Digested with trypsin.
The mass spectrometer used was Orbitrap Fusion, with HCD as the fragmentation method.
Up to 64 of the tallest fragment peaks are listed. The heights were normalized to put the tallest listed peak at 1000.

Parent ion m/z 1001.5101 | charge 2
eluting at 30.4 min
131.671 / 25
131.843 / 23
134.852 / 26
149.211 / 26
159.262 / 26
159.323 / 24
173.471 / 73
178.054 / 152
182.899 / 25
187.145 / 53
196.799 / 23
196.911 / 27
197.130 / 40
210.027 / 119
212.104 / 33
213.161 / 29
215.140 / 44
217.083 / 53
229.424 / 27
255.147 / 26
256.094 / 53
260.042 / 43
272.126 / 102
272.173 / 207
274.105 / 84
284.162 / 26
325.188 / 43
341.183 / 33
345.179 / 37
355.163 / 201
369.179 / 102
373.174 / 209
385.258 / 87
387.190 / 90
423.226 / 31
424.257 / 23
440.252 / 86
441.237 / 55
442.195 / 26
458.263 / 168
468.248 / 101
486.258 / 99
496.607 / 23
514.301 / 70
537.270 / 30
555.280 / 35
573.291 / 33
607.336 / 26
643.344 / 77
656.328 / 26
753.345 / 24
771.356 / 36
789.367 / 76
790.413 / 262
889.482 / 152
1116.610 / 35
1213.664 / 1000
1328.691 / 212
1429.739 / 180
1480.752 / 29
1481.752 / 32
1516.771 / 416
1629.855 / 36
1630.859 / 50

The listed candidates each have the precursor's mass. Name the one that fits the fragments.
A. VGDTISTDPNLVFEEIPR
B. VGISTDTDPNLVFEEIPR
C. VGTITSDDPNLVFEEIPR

Answer: A

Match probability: 0.99
Assigned peaks: 187.145: int(TI-CO), 197.130: int(TI-H2O), 212.104: int(PN), 213.161: int(LV), 215.140: int(TI), 217.083: int(DT), 255.147: y2-NH3, 256.094: int(GDT-H2O), 272.126: b3, 272.173: y2, 274.105: int(GDT), 325.188: int(PNL), 345.179: a4, 355.163: b4-H2O, 373.174: b4, 385.258: y3, 387.190: int(GDTI), 424.257: int(PNLV), 458.263: a5, 468.248: b5-H2O, 486.258: b5, 514.301: y4, 555.280: b6-H2O, 573.291: b6, 607.336: y10++, 643.344: y5, 656.328: b7-H2O, 771.356: b8-H2O, 789.367: b8, 790.413: y6, 889.482: y7, 1116.610: y9, 1213.664: y10, 1328.691: y11, 1429.739: y12, 1516.771: y13, 1629.855: y14, 1630.859: y14 iso1